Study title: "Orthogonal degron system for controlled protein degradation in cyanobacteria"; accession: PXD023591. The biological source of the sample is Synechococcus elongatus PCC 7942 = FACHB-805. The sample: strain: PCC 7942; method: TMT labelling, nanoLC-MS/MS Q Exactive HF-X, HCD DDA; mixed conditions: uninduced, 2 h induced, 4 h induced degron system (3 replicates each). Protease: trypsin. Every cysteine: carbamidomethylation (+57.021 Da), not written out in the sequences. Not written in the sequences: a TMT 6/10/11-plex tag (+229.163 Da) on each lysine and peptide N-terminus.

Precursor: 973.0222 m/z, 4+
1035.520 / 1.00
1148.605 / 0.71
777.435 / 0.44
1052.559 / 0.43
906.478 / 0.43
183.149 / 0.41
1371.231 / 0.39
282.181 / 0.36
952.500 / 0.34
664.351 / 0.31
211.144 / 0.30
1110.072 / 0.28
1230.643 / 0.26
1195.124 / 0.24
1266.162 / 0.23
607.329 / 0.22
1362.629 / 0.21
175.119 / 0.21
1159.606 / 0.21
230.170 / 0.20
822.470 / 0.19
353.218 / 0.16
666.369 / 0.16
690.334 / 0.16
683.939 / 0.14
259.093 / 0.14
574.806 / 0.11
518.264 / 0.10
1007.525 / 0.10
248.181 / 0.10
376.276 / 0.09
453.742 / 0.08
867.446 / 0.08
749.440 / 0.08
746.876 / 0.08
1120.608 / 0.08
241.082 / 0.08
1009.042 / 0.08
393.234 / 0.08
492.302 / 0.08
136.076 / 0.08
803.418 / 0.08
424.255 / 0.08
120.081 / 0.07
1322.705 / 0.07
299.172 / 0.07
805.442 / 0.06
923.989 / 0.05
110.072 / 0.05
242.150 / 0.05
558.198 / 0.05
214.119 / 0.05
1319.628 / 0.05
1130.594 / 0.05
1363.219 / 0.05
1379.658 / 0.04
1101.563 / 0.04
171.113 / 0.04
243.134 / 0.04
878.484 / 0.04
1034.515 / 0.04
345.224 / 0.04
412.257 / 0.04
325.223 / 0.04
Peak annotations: 175.119 [y1], 345.224 [y3], 666.369 [y6], 822.470 [y7], 1379.658 [y12], 690.334 [y12 2+], 746.876 [y13 2+], 803.418 [y14 2+], 867.446 [y15 2+], 923.989 [y16 2+], 952.500 [y17 2+], 1009.042 [y18 2+], 1052.559 [y19 2+], 1110.072 [y20 2+], 1159.606 [y21 2+], 1195.124 [y22 2+], 1230.643 [y23 2+], 1266.162 [y24 2+], 1322.705 [y25 2+], 1371.231 [y26 2+], 393.234 [b1], 492.302 [b2], 607.329 [b3], 664.351 [b4], 777.435 [b5], 906.478 [b6], 1035.520 [b7], 1148.605 [b8], 805.442 [y7-NH3], 1362.629 [y12-NH3], 1101.563 [y20-NH3 2+], 1130.594 [b8-H2O], 749.440 [a5], 878.484 [a6], 1007.525 [a7], 1120.608 [a8], 171.113 [int. GL], 183.149 [int. LP-CO], 211.144 [int. LP], 214.119 [int. AAA], 241.082 [int. EE-H2O], 242.150 [int. LQ], 243.134 [int. LE], 259.093 [int. EE], 282.181 [int. PIA], 299.172 [int. GLQ], 353.218 [int. PIAA], 412.257 [int. LGLQ], 424.255 [int. PIAAA], 558.198 [int. PQGCD], 110.072 [immonium H], 136.076 [immonium Y], 230.170 [cleaved tag]
Peptide call: YVDGLEELPIAAAVDSLGLQLLPQGCDRPSHGLR
Posterior probability: 99%
Mass error: +4.9 ppm
Intensity explained: 92%
Protein match: PDZ/DHR/GLGF (Synpcc7942_1394, Q31NE5)
Position in protein: 447-480
Organism: Synechococcus elongatus
Residues the ladder does not order: P23-D27, P29-H31, G32-L33